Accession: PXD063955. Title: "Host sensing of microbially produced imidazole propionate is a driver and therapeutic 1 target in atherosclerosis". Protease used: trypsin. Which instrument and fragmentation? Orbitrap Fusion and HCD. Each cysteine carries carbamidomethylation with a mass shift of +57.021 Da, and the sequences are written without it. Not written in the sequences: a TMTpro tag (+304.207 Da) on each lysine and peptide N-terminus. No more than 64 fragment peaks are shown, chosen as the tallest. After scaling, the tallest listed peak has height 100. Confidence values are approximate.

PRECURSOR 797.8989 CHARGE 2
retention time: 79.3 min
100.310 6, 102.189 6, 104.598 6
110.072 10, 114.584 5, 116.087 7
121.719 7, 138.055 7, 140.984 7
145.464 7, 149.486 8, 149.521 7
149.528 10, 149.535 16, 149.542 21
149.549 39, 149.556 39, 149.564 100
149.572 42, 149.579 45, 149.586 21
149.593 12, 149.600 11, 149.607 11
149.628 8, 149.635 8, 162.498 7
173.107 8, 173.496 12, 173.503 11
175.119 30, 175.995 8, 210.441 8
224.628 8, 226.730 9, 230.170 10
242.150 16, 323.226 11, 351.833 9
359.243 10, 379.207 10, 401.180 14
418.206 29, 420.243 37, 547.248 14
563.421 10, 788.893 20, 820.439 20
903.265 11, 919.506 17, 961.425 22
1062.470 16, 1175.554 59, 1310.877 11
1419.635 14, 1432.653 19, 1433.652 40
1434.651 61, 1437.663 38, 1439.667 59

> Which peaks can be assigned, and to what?
175.12: y1, 418.21: y3, 547.25: y4, 961.43: y8, 1062.47: y9, 1175.55: y10, 420.24: b1, 820.44: b5, 919.51: b6, 401.18: y3-17, 788.89: prec-18^2+

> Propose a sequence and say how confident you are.
DLTGEVEENER, probability 99%

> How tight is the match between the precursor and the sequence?
Error in ppm: +1.6 (calculated m/z 797.8976).

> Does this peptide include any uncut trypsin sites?
Zero.

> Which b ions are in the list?
b1, b5 and b6.